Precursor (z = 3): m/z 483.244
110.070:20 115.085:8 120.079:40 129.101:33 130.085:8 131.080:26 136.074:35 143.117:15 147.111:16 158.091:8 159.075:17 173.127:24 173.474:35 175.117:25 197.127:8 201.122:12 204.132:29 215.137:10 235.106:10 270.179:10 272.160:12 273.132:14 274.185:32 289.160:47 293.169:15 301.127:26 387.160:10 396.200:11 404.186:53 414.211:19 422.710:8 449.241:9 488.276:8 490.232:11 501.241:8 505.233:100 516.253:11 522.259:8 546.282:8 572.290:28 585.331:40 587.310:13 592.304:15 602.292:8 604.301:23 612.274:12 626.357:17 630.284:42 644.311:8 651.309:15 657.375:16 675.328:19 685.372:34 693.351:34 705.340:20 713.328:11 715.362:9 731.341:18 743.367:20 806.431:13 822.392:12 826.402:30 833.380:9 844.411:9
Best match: HYISELTVTN(deam)GGR
Match confidence: near certain
Close rivals: none
Mods: deamidation on N10
Intensity explained: 47%
Cleavages seen: 10 of 12
Source protein: Vitelline membrane outer layer 1-like protein (H4Q32_019813, A0ABQ8LP29)
Position in protein: 667-679
Protein's organism: Labeo rohita
Residues whose order the peaks leave open: H1-Y2
Peak assignments:
y5: 505.233
y4: 404.186
y3: 289.160
b5: 630.284
immonium Y: 136.074
b7-H2O: 826.402
b2: 301.127
y1: 175.117
int IS-CO: 173.127
y6: 604.301
immonium H: 110.070
y7: 705.340
b6: 743.367
b3: 414.211
a2: 273.132
int IS: 201.122
b5-H2O: 612.274
b3-H2O: 396.200
int LT: 215.137
y4-NH3: 387.160
b7: 844.411
a5: 602.292
int LT-H2O: 197.127
y1-NH3: 158.091
b7++: 422.710
b4: 501.241

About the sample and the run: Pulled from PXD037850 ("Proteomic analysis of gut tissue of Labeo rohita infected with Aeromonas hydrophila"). Derived from Labeo rohita. Experimental condition: material: intestine tissue; treatment: vehicle (PBS injection); time: 48 hours post infection. Proteins were proteolysed with trypsin. These are HCD spectra acquired on Orbitrap Fusion.